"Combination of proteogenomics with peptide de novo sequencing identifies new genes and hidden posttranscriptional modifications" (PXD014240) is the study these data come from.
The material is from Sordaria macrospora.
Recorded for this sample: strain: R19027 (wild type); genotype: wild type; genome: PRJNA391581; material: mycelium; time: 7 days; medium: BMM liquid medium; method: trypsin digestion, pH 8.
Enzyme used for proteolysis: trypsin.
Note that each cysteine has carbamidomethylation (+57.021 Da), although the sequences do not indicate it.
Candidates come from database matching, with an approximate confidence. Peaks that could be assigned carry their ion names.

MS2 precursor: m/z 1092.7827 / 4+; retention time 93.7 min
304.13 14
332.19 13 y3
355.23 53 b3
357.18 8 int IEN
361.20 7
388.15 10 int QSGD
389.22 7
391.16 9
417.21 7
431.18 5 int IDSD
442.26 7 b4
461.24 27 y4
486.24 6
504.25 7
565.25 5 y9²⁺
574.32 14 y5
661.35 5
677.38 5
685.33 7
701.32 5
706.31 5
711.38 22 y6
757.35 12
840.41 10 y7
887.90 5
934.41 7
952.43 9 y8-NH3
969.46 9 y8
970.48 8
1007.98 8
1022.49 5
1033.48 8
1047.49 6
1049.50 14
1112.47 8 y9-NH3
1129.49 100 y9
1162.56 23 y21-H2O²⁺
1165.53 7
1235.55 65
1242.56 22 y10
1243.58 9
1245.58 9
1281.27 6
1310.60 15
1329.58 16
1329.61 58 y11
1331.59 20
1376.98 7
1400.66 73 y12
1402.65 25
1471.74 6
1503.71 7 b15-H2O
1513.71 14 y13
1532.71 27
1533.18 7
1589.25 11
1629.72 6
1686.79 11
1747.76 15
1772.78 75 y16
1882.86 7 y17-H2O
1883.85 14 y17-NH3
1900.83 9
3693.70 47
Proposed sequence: LQISSFSIDSDIGSATEKFEQAIQSGDIASICEEHIENAK
Est. probability: 90%
Runners-up: none close
Mods: only the fixed ones
Calculated mass: 4367.0751 Da
Matched intensity: 56%
Cleavages seen: 14 of 39
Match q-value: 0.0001
Species: Sordaria macrospora
Neutral mass: 4367.102 Da
Stretches of unproven order: L1-I3, S5-Q24, S25-D27, N38-K40